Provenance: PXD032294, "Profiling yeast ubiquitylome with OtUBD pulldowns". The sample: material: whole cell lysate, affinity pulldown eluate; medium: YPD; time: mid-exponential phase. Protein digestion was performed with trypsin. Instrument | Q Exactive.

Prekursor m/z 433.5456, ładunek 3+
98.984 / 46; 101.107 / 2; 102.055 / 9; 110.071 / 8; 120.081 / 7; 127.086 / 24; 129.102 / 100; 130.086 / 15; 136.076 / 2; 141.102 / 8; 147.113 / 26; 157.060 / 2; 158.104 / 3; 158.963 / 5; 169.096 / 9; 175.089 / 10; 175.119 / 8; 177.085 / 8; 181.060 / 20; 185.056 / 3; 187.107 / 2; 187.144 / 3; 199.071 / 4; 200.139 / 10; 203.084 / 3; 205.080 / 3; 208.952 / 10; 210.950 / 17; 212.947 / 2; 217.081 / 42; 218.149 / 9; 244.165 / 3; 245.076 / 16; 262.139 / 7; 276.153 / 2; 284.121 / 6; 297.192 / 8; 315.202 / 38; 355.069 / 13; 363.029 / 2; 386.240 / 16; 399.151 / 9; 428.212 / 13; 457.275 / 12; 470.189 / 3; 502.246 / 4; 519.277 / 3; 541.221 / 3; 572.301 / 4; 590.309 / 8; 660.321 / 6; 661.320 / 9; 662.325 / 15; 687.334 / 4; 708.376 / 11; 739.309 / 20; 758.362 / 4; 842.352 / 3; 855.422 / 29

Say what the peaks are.
- 147.113: y1 +K
- 218.149: y2 +A
- 315.202: y3 +P
- 158.104: y3++
- 386.240: y4 +A
- 457.275: y5 +A
- 572.301: y6 +D
- 687.334: y7 +D
- 758.362: y8 +A
- 855.422: y9 +P
- 428.212: y9++
- 245.076: b2 +DE
- 842.352: b8
- 129.102: y1-H2O
- 130.086: y1-NH3
- 200.139: y2-H2O
- 297.192: y3-H2O
- 217.081: a2
- 284.121: int(PAD)
- 399.151: int(PADD)
- 470.189: int(PADDA)
- 541.221: int(PADDAA)
- 101.107: immonium K
- 102.055: immonium E

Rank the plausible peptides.
DEAKPADDAAPAK
Estimated confidence: 0.99

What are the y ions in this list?
y1, y2, y3, y4, y5, y6, y7, y8 and y9.